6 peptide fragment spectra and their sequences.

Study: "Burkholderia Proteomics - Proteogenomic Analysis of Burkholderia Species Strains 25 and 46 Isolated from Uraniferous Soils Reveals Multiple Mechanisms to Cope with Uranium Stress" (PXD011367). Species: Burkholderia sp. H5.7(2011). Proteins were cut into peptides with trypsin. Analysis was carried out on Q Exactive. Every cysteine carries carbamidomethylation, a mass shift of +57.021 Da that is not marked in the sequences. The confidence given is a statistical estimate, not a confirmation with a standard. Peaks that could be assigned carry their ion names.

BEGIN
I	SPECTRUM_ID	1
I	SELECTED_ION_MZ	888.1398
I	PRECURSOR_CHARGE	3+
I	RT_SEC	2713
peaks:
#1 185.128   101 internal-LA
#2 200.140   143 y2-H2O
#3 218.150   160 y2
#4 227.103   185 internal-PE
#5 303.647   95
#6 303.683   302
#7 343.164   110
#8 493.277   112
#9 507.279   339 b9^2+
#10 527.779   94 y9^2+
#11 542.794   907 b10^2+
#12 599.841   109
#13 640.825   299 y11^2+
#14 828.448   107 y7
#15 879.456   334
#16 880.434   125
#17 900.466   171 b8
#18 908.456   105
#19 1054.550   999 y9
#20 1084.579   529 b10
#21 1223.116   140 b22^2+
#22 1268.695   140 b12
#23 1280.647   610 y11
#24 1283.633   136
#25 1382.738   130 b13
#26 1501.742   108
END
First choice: TM(+15.99)GDRPLILALANPEPEIRPEDAK (confidence 90%)
Theoretical neutral mass: 2661.3796 Da; Explained intensity: 77%; Residues the ladder does not order: T1-I8, L11-A12, P14-E15, P16-E17, I18-D22, A23-K24

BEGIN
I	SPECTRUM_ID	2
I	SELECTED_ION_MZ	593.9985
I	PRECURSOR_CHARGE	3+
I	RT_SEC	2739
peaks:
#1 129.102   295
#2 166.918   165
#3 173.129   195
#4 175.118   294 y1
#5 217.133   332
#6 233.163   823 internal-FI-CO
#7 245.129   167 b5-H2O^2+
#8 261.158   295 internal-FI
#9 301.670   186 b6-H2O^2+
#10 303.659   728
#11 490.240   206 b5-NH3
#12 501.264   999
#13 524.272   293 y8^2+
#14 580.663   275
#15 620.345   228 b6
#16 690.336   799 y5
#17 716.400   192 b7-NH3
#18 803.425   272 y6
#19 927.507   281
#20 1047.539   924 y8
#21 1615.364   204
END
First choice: QAVAHLIPFIEEEKR (confidence 90%)
Theoretical neutral mass: 1778.9679 Da; Explained intensity: 57%; Residues the ladder does not order: Q1-L6, P8-F9, E11-K14

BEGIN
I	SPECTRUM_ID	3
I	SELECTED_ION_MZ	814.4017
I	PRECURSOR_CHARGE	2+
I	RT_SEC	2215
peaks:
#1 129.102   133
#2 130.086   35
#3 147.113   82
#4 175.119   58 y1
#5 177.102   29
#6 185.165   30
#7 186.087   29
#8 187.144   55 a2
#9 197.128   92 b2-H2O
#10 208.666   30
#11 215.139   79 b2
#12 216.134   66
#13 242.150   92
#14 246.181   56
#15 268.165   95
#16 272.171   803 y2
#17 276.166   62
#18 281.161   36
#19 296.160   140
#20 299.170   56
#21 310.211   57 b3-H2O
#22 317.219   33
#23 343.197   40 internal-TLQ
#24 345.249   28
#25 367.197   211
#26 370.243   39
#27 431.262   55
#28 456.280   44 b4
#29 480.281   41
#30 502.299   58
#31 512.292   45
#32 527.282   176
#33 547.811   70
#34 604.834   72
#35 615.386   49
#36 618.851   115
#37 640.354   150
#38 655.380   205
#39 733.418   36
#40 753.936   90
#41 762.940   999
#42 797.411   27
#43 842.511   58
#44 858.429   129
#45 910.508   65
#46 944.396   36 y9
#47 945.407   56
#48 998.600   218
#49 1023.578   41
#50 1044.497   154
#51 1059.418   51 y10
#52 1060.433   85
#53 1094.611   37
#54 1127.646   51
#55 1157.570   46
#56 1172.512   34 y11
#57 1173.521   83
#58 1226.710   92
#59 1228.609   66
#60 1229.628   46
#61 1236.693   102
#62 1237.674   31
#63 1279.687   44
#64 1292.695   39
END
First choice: ITLQLDGQDDAADPR (confidence 90%)
Theoretical neutral mass: 1626.7849 Da; Explained intensity: 22%; Residues the ladder does not order: I1-T2, L3-Q4, G7-D13

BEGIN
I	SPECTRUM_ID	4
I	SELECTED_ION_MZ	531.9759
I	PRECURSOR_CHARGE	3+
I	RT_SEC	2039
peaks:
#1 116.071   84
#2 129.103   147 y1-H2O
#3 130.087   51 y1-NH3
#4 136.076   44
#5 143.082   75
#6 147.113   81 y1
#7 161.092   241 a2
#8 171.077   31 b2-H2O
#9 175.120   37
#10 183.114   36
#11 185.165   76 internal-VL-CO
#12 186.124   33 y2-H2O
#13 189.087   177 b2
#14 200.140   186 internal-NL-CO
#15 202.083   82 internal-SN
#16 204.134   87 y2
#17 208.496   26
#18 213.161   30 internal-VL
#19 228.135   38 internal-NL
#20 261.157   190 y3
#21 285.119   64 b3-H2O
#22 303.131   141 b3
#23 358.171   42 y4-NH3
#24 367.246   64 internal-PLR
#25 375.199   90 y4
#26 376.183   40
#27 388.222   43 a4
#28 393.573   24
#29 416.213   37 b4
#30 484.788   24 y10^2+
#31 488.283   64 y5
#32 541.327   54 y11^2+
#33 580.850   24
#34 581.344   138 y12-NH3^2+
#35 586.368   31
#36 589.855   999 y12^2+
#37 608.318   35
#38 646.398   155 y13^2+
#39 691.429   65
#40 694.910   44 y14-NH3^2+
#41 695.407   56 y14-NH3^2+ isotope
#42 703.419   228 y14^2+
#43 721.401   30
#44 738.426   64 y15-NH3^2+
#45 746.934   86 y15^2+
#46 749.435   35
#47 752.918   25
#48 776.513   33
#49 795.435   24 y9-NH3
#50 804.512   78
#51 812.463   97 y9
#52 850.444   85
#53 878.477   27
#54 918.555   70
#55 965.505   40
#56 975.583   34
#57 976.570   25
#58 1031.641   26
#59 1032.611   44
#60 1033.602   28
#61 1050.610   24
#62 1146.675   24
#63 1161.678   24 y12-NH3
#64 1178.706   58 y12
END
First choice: TSNLPLRPGAVLNGGK (confidence 99%)
Theoretical neutral mass: 1592.8998 Da; Explained intensity: 78%; Residues the ladder does not order: P8-V11

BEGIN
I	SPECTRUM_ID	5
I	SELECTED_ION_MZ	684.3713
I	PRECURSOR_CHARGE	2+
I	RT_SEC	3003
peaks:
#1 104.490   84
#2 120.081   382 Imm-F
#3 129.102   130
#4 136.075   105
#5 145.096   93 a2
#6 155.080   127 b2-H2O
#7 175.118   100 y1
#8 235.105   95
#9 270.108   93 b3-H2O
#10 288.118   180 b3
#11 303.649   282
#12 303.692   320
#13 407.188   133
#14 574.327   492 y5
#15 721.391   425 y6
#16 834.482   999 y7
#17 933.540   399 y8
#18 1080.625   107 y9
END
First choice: ATDFVLFGLQTR (confidence 99%)
Theoretical neutral mass: 1366.7245 Da; Explained intensity: 75%; Residues the ladder does not order: A1-D3, G8-T11

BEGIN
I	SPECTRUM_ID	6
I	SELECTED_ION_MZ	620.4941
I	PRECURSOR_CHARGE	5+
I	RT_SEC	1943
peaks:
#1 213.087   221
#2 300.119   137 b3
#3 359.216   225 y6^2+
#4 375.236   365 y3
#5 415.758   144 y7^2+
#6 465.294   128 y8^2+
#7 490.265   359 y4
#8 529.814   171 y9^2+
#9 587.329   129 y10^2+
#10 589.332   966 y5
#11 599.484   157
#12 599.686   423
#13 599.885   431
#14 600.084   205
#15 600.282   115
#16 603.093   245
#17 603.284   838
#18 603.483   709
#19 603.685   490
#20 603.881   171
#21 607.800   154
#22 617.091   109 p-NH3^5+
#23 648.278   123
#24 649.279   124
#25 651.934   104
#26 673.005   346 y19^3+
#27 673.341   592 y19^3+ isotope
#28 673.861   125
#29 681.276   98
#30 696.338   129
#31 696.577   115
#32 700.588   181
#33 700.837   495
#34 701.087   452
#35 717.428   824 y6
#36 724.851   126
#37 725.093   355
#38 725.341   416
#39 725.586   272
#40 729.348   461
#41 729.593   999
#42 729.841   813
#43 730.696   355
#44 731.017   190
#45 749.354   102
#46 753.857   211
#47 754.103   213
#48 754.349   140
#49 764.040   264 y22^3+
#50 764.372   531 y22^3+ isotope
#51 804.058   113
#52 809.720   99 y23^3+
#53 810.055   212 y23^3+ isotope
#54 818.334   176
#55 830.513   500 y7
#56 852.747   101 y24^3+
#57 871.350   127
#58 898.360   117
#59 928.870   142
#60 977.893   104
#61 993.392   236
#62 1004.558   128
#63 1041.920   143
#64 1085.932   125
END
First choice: SPDGSVEHTGDNRTGAGDGDDEVIKVDLSR (confidence 90%)
Theoretical neutral mass: 3097.4184 Da; Explained intensity: 34%; Residues the ladder does not order: S1-D3, G4-V6, T9-D11, N12-D20, L28-R30